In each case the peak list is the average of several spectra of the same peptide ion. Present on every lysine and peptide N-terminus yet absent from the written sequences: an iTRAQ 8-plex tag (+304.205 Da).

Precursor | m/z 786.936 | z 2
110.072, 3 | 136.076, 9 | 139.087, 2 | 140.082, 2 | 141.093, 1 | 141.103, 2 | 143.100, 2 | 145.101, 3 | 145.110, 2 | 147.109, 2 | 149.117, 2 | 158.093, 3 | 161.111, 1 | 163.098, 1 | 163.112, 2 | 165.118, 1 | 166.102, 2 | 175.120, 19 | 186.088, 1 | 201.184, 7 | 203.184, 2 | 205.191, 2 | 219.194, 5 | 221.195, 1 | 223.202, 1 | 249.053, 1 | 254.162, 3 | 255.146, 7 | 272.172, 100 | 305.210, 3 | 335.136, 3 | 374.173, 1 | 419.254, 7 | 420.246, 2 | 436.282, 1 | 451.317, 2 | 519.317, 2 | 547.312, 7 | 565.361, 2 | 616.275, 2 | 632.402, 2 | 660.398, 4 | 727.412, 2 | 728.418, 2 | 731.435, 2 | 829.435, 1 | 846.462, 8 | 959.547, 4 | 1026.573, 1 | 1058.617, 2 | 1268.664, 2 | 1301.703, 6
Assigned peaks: {"175.120": "y1 +R", "272.172": "y2 +P", "727.412": "y7", "419.254": "b1 +N", "547.312": "b2 +Q", "660.398": "b3 +I", "731.435": "b4 +A", "846.462": "b5 +D", "959.547": "b6 +L", "1058.617": "b7 +V", "1301.703": "b10 +GAD", "158.093": "y1-NH3", "254.162": "y2-H2O", "255.146": "y2-NH3", "829.435": "b5-NH3", "519.317": "a2", "632.402": "a3", "305.210": "intact tag"}
Call: NQIADLVGADPR
Estimated probability: 0.99
Chemical formula: C60[13C]7H113N20[15N]O22; Share of listed intensity explained: 70%; Backbone bonds with an ion: 9 of 11; Source protein: Cysteine desulfurase IscS (iscS, P0A6B7); Protein positions: 56-67; Protein's organism: Escherichia coli

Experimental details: Sample source (organism): Escherichia coli. Dissociation method: HCD.